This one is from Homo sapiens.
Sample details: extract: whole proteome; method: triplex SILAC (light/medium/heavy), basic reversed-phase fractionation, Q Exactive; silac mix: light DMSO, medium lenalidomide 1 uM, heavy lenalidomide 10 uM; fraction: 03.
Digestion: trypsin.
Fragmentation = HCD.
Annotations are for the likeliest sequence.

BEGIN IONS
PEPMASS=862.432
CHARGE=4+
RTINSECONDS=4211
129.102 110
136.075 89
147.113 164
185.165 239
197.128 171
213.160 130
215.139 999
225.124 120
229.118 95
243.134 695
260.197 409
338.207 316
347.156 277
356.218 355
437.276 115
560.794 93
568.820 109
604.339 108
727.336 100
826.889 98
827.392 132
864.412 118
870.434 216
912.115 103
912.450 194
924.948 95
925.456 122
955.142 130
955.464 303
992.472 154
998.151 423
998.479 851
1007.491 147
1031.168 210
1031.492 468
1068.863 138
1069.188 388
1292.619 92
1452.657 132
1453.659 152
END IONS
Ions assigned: y1-H2O 129.102, imm(Y) 136.075, y1 147.113, internal LV-CO 185.165, internal PV 197.128, internal LV 213.160, a2 215.139, b2-H2O 225.124, internal VE 229.118, b2 243.134, y2 260.197, b3-H2O 338.207, b3 356.218, b4-H2O 437.276, y9++ 560.794, y14++ 826.889, y14++ 13C 827.392, y7 870.434, y24+++ 912.115, y24+++ 13C 912.450, y16++ 924.948, y16++ 13C 925.456, y26+++ 998.151, y26+++ 13C 998.479, y8 1007.491, y27+++ 1031.168, y28+++ 1068.863, y28+++ 13C 1069.188, y11 1292.619, y12 1452.657, y12 13C 1453.659
Possible identities:
1) EILVEESNVQRVDSPVTVC[Carbamidomethyl]GDIHGQFYDLK (fairly confident, 90%)
Modified residues: carbamidomethylation on C19
Protein: Serine/threonine-protein phosphatase 4 catalytic subunit (PPP4C, P60510)
Location: 34-63
Taxon: Homo sapiens
Order taken from the database: E1-I2, S7-S14, P15-V16, T17-V18, G20-D21, G24-D28